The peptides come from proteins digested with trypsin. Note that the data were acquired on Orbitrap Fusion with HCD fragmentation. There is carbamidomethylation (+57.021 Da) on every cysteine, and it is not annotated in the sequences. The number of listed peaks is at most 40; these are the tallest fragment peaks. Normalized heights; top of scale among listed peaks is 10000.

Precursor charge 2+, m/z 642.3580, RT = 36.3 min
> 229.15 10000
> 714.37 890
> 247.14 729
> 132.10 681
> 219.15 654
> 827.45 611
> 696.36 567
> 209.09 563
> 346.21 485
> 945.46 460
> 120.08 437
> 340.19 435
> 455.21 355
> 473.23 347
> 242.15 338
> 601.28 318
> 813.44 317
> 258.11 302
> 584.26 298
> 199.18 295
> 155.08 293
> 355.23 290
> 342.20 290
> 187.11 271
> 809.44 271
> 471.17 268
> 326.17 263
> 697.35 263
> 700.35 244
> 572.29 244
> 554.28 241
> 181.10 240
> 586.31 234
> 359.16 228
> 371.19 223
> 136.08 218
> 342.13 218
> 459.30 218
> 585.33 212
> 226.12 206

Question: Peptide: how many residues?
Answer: Residue count: 11.

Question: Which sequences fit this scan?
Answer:
  LLQETELVEPL [99%]

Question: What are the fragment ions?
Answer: 132.10 y_1 | 199.18 a_2 | 229.15 y_2 | 242.15 int. LQ | 258.11 int. QE | 326.17 int. VEP | 340.19 y_3-H2O | 342.20 int. ELV | 355.23 b_3 | 359.16 int. QET | 371.19 int. LQE | 473.23 int. ETEL | 585.33 b_5 | 696.36 b_6-H2O | 714.37 b_6 | 809.44 b_7-H2O | 827.45 b_7

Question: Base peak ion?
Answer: The peak at m/z 229.15 is y_2: the last 2 residues (PL), charge 1+.

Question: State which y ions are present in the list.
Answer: y1 and y2.

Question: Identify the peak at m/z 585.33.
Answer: m/z 585.33 is assigned as b_5, that is, the first 5 residues (LLQET), charge 1+.